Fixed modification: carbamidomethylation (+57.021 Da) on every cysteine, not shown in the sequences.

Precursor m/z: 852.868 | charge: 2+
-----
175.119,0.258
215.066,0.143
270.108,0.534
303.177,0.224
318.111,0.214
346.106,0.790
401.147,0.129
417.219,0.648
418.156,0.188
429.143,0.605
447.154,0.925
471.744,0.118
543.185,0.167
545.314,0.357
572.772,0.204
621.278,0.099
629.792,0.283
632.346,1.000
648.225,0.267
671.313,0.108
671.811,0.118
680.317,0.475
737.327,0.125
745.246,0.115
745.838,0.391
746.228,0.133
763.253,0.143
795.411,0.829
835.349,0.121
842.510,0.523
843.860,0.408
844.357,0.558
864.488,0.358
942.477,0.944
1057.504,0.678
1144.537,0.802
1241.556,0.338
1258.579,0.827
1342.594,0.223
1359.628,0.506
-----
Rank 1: (ac)-GDMTNSDFYSKNQR - confident
Mods: acetylation on the N-terminus | Explained intensity: 90% | Bonds covered: 12 of 13 | From protein: Plasma membrane calcium-transporting ATPase 2 (ATP2B2, Q01814) | Protein positions: 2-15 | Observed mass: 1703.721 Da | Order not fixed by the main ion series: G1-D2
Annotation:
175.119,y1
303.177,y2
417.219,y3
545.314,y4
632.346,y5
795.411,y6
942.477,y7
471.744,y7++
1057.504,y8
1144.537,y9
572.772,y9++
1258.579,y10
629.792,y10++
1359.628,y11
680.317,y11++
745.838,y12++
215.066,b2
346.106,b3
447.154,b4
648.225,b6
763.253,b7
1241.556,y10-NH3
621.278,y10-NH3++
1342.594,y11-NH3
671.313,y11-H2O++
737.327,y12-NH3++
429.143,b4-H2O
543.185,b5-H2O
745.246,b7-H2O
746.228,b7-NH3
318.111,a3
843.860,precursor-H2O++
844.357,precursor-NH3++
418.156,internal TNSD
671.811,y11-H2O++ isotope

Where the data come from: Species sampled: Homo sapiens. The enzyme used for digestion was trypsin. Fragmentation = HCD.